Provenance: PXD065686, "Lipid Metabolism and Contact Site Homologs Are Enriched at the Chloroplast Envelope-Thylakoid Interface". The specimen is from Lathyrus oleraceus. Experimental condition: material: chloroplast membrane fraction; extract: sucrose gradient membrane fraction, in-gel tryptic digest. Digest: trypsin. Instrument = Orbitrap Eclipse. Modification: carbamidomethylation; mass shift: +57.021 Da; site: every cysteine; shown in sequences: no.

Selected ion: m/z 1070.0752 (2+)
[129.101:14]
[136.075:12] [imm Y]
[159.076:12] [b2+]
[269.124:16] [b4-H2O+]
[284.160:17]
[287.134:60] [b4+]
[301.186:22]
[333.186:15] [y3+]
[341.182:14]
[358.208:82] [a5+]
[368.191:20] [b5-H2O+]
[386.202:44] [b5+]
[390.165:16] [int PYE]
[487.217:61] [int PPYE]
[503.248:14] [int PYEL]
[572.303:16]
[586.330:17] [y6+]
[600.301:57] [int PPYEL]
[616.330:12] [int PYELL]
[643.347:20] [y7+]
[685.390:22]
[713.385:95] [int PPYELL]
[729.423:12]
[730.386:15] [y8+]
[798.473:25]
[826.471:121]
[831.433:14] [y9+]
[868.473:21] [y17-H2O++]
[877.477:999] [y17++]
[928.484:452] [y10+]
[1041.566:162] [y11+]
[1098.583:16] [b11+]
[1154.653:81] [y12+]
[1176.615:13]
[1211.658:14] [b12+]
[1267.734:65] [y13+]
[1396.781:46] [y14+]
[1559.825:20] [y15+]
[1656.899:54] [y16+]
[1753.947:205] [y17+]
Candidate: TGAGVPPYELLLPTSGPGVTGR
Probability correct: 99%
Modifications: none
Matched intensity: 91%
Bond coverage: 15 of 21
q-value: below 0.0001
From protein: Lipoxygenase (KIW84_071989, A0A9D4VJQ2)
Protein's organism: Pisum sativum
Observed mass: 2138.136 Da
Stretches of unproven order: T1-G2, A3-G4, P17-V19, T20-R22